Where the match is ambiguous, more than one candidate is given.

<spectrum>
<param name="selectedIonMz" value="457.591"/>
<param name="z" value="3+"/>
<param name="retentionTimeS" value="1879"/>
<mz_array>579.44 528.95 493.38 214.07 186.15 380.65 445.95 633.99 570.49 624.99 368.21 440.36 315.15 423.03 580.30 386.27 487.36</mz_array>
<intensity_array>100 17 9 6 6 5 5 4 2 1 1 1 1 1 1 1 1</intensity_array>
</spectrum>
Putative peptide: NVTAGVNPMALKR, probability 0.90
Modifications: none
Formula: C58H103N19O17S
Monoisotopic mass: 1369.7500 Da
Share of listed intensity explained: 85%
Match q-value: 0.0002
Precursor neutral mass: 1369.751 Da
Annotation: 186.15 = a2 | 214.07 = b2 | 493.38 = y9^2+ | 528.95 = y10^2+ | 570.49 = y11-H2O^2+ | 579.44 = y11^2+

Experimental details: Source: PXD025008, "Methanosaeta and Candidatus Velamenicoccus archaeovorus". Protein cleavage by trypsin. Spectra were recorded on LTQ Orbitrap Velos using CID fragmentation. The fragment scans are low resolution (about ±0.5 m/z).